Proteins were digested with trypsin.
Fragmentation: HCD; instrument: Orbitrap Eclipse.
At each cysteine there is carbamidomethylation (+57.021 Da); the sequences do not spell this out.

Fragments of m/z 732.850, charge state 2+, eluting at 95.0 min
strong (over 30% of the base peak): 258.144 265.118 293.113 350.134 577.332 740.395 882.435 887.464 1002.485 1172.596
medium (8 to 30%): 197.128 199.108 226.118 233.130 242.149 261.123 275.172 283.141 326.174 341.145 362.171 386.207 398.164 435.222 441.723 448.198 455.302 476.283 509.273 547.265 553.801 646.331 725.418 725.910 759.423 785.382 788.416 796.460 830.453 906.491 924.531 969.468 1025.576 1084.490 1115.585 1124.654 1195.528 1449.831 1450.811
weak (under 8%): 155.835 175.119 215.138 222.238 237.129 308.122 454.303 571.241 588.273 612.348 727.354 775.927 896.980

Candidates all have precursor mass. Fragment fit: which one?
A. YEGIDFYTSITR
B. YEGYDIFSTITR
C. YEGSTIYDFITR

Option: A; peptide: YEGIDFYTSITR.

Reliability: confident, 99%
Annotated peaks:
175.119 y1
476.283 y4
577.332 y5
740.395 y6
887.464 y7
1002.485 y8
1172.596 y10
293.113 b2
350.134 b3
265.118 a2
197.128 int IT-H2O
215.138 int IT